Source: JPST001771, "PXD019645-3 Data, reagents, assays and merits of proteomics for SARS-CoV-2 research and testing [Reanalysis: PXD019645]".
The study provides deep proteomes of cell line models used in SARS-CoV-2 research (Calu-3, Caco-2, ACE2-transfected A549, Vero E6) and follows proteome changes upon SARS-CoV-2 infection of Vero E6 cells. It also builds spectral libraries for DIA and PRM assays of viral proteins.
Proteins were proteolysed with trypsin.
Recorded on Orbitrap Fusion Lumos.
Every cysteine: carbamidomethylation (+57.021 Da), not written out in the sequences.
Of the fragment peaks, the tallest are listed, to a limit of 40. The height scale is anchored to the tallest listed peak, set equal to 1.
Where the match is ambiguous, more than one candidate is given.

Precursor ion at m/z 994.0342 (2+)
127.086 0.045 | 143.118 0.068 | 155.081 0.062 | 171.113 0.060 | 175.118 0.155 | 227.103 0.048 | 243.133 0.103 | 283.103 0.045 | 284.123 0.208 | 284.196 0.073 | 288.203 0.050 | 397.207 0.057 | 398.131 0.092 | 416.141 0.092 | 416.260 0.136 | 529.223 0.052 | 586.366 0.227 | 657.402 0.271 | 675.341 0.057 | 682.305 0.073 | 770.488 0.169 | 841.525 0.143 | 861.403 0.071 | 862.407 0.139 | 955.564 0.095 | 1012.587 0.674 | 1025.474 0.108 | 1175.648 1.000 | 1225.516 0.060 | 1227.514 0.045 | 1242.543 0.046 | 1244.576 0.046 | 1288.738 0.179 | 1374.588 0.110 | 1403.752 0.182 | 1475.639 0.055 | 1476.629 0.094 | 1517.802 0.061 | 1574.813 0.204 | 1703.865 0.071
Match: GLIEGNDIYGNALAGIQIR
Estimated probability: 0.99
Mods: none
Monoisotopic mass: 1986.0534 Da
Error: +0.2 ppm
Matched intensity: 74%
Cleavages seen: 16 of 18
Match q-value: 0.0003
Residues the ladder does not order: G1-L2, G15-I16
Peak identities: 143.12 (a2), 171.11 (b2), 175.12 (y1), 243.13 (int IE), 284.20 (b3), 288.20 (y2), 416.14 (int EGND), 416.26 (y3), 586.37 (y5), 657.40 (y6), 682.31 (b7-NH3), 770.49 (y7), 841.53 (y8), 955.56 (y9), 1012.59 (y10), 1175.65 (y11), 1288.74 (y12), 1403.75 (y13), 1517.80 (y14), 1574.81 (y15), 1703.87 (y16)